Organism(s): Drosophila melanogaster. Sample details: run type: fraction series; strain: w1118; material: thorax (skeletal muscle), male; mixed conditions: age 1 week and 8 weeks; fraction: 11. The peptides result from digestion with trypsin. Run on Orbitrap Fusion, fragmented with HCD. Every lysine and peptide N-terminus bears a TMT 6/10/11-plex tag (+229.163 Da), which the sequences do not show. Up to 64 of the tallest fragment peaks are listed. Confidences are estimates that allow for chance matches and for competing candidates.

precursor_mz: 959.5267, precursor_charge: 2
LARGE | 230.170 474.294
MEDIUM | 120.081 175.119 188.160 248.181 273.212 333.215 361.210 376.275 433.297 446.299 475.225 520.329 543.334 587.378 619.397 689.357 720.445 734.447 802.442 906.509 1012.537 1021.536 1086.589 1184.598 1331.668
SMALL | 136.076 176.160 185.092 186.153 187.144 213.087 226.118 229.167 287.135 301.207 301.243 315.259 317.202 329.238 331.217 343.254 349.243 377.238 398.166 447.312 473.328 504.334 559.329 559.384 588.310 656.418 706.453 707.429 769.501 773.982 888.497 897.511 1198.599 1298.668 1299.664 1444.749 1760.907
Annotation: F immonium at 120.081; Y immonium at 136.076; intact tag at 230.170; a1 at 333.215; b1 at 361.210; y1 at 376.275; y2 at 433.297; a2 at 446.299; b2 at 474.294; y3 at 520.329; a3 at 559.384; b3 at 587.378; y4 at 619.397; a4 at 706.453; y5 at 720.445; b4 at 734.447; y7-H2O at 888.497; b5 at 897.511; y7 at 906.509; b6 at 1012.537; y8 at 1021.536; y9 at 1184.598; b8 at 1198.599; y10 at 1331.668; y11 at 1444.749
Rank 1: MLLFYDGETVSGK [high]
Mods: only the fixed ones | Share of listed intensity explained: 67% | Bonds covered: 11 of 12 | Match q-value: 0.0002 | Measured neutral mass: 1917.039 Da